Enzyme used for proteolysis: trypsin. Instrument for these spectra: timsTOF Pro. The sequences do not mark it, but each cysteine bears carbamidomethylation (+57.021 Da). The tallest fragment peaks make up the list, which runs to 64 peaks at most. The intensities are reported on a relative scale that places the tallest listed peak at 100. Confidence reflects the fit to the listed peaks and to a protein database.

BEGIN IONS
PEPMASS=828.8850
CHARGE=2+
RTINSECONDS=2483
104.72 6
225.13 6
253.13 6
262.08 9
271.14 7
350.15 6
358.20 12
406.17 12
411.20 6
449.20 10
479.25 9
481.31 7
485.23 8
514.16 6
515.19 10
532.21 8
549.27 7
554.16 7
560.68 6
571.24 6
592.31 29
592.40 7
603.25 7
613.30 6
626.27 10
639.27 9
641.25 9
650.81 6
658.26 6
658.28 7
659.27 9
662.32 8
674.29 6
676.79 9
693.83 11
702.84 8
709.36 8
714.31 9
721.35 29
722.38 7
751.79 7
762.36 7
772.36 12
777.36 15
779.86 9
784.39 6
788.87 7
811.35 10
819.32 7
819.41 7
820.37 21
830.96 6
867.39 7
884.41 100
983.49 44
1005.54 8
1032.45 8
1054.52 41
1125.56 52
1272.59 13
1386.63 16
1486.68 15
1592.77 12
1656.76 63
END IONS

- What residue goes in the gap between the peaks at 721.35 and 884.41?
  The spacing of 163.06 matches tyrosine (Y), whose residue mass is 163.06.

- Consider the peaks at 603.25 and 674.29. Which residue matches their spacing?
  Spacing 71.04 -> alanine (A), residue mass 71.04.

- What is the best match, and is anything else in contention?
  * NGVNM(+15.99)AAVYEYANPK 99%

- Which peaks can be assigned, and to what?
  y(7) (884.41) | prec (1656.76) | y(10) (1125.56) | y(8) (983.49) | y(9) (1054.52) | y(5) (592.31) | y(6) (721.35) | prec-NH3++ (820.37) | y(12) (1386.63) | y(11) (1272.59) | y(3) (358.20) | y(12)++ (693.83) | b(5)-NH3 (515.19) | int NM(+15.99) (262.08) | b(5) (532.21) | b(8)-CH4SO (709.36) | b(3) (271.14) | y(7)-NH3 (867.39) | b(6) (603.25) | b(7) (674.29) | b(3)-H2O (253.13)

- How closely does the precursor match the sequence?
  Computed m/z 828.8880, giving -3.6 ppm error.

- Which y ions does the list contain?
  y3, y5, y6, y7, y8, y9, y10, y11 and y12.

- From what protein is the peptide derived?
  C1q domain-containing protein (LOC118936357, A0A8L0DKW4, Oncorhynchus mykiss), residues 137 to 151.